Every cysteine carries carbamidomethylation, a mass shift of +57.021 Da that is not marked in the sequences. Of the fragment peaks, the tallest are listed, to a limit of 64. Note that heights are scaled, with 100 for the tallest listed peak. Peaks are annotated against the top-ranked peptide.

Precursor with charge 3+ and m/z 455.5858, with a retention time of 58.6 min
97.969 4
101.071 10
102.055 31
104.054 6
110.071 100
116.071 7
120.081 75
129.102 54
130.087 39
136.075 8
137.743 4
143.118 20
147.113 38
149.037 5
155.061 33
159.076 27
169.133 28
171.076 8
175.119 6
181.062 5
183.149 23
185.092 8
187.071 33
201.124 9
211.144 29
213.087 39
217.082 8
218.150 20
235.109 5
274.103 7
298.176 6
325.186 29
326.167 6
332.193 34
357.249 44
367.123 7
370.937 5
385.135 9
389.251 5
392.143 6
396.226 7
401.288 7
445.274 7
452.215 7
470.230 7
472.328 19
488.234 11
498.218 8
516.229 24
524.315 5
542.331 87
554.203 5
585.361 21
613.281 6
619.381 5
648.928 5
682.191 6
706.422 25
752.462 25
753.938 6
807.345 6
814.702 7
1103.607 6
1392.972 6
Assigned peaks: y1 +K (147.113), y2 +A (218.150), y3 +N (332.193), y4 +L (445.274), y5 +P (542.331), y7 +PL (752.462), b2 +ES (217.082), b5 +EGI (516.229), b6 +P (613.281), y1-H2O (129.102), y1-NH3 (130.087), y2-NH3 (201.124), b4-H2O (385.135), b5-H2O (498.218), a1 (102.055), a5 (488.234), internal-SEG (274.103), internal-PLN (325.186), internal-PLNA (396.226)
Call: ESEGIPPLPLNAK
Confidence in the match: 99%
Formula: C61H101N15O20; Mass error: +0.6 ppm; Share of listed intensity explained: 39%; Bonds covered: 8 of 12; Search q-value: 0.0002

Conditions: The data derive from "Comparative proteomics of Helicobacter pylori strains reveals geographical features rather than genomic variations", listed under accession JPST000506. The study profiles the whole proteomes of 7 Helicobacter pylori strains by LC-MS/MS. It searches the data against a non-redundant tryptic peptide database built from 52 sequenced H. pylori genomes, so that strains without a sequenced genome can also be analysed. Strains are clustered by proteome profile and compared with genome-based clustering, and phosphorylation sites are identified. Recorded for this sample: organism: Helicobacter pylori. The sample was digested using trypsin.